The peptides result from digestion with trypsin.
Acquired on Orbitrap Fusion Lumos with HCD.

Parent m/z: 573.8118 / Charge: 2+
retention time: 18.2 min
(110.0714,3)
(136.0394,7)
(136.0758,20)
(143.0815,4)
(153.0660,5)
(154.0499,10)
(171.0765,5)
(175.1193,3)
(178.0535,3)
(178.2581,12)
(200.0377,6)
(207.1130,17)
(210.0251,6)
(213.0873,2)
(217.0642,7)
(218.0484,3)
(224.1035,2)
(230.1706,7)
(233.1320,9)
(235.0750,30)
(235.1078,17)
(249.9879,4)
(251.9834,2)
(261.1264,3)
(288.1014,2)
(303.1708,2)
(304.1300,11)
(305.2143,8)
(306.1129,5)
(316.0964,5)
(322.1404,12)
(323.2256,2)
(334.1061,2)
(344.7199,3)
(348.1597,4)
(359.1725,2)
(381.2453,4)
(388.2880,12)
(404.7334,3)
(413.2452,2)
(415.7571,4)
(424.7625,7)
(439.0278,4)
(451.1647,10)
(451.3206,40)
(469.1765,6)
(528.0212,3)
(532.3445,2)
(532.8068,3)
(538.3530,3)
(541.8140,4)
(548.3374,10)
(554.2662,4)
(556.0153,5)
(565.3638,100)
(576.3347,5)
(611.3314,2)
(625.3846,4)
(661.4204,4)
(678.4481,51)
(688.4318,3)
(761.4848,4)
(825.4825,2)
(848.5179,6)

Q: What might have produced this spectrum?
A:
#1 YASM[Oxidation]INK[TMTpro] [very high, 98%]

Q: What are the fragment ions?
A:
451.3206 → y1 +K[TMTpro]
565.3638 → y2 +N
678.4481 → y3 +I
825.4825 → y4 +M[Oxidation]
413.2452 → y4²⁺
235.1078 → b2 +YA
322.1404 → b3 +S
469.1765 → b4 +M[Oxidation]
548.3374 → y2-NH3
661.4204 → y3-NH3
761.4848 → y4-CH4SO
381.2453 → y4-CH4SO²⁺
404.7334 → y4-NH3²⁺
848.5179 → y5-CH4SO
304.1300 → b3-H2O
451.1647 → b4-H2O
207.1130 → a2
541.8140 → prec-CH4SO²⁺
217.0642 → int. SM[Oxidation]-H2O
233.1320 → int. M[Oxidation]I-CO
235.0750 → int. SM[Oxidation]
261.1264 → int. M[Oxidation]I
288.1014 → int. ASM[Oxidation]-H2O
306.1129 → int. ASM[Oxidation]
348.1597 → int. SM[Oxidation]I
136.0758 → imm Y
305.2143 → whole tag